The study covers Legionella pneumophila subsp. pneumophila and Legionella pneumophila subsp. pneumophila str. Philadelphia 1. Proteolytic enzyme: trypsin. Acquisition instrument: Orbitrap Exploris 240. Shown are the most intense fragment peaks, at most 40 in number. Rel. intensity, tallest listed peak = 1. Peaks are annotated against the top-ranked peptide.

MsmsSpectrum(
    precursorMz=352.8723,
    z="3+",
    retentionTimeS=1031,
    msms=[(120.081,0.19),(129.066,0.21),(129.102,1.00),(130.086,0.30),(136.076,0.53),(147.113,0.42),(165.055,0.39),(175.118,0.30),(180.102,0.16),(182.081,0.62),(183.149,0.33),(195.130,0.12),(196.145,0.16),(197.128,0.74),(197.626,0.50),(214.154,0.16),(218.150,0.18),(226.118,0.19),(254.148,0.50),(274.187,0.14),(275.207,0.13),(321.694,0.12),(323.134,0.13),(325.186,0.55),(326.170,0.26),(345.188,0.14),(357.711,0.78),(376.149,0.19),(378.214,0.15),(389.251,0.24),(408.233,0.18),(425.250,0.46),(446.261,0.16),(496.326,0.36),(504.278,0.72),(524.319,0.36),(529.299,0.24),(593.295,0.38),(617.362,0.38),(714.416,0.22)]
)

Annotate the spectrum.
147.11 y1 +K, 275.21 y2 +K, 389.25 y3 +N, 195.13 y3^2, 504.28 y4 +D, 617.36 y5 +I, 714.42 y6 +P, 357.71 y6^2, 408.23 y7^2 +T, 129.10 y1-H2O, 130.09 y1-NH3, 325.19 b3-H2O, 326.17 b3-NH3, 214.15 a2

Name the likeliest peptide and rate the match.
QITPIDNKK [very strong, 99%]

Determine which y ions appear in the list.
y1, y2, y3, y4, y5, y6 and y7.